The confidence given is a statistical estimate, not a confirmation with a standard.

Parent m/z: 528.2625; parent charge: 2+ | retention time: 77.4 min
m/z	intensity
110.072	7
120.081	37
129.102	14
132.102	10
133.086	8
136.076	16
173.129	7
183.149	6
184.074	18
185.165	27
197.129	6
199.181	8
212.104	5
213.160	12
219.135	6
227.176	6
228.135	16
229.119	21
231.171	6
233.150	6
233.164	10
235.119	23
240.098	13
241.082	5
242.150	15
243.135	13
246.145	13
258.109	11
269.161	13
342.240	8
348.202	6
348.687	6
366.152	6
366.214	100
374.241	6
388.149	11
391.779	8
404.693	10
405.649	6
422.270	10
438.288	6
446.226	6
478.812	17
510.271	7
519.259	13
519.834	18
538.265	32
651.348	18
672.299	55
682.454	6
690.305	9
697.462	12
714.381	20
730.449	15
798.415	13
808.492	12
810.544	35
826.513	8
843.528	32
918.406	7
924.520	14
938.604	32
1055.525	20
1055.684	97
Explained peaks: 132.10: y1 +L, 269.16: y2 +H, 366.21: y3 +P, 538.27: y5 +GD, 651.35: y6 +L, 798.42: y7 +F, 258.11: b2 +QE, 690.31: b6, 348.20: y3-18, 240.10: b2-18, 241.08: b2-17, 388.15: b3-17, 672.30: b6-18, 519.26: p-18^2+, 110.07: imm(H), 120.08: imm(F)
Candidates, best first:
1. QEFLGDPHL	very strong
Mods: none
Elemental formula: C48H70N12O15
Mass error: +2.0 ppm
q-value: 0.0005
Source protein: Gamma-tubulin complex component 4 (TUBGCP4, Q9UGJ1)
Protein's organism: Homo sapiens

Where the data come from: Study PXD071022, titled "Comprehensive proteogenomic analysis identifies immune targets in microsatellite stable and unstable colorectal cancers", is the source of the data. Origin (species): Homo sapiens. Sample conditions: material: primary tumor tissue (colon); clinical group: colorectal adenocarcinoma; extract: HLA class I peptides (W6/32 immunoprecipitation). Keep in mind that nobody digested this sample with a protease before measuring it. Spectra from Orbitrap Ascend.